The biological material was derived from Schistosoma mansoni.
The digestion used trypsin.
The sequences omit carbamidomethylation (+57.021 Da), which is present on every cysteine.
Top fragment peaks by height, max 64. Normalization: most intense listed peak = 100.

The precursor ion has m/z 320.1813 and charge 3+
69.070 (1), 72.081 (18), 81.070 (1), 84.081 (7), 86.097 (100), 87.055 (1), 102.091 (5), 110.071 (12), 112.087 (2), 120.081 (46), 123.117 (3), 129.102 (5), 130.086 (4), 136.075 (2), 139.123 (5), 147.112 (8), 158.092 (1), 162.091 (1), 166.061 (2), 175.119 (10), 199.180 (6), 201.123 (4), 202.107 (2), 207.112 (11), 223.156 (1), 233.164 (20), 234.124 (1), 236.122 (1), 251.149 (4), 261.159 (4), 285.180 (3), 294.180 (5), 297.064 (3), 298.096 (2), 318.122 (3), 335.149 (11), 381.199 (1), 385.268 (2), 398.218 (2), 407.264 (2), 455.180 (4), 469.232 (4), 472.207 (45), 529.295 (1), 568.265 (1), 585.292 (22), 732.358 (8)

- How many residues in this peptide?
  It has 7 residues.

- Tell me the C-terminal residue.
  That is arginine (R).

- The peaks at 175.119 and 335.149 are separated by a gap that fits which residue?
  The gap equals 160.030 and corresponds to cysteine (C) with carbamidomethylation, which has a residue mass of 160.031.

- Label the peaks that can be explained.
  175.12 y1 +R, 335.15 y2 +C, 472.21 y3 +H, 585.29 y4 +L, 732.36 y5 +F, 158.09 y1-NH3, 318.12 y2-NH3, 455.18 y3-NH3, 568.27 y4-NH3, 199.18 a2, 223.16 int(LH-CO), 233.16 int(LF-CO), 251.15 int(LH), 261.16 int(LF), 298.10 int(HC), 398.22 int(FLH), 86.10 imm(L/I), 110.07 imm(H), 112.09 imm(R-NH3), 120.08 imm(F)

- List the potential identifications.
  LLFLHCR
Certainty: very high

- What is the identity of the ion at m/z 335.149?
  That peak, m/z 335.149, is y2: the last 2 residues (CR), charge 1+.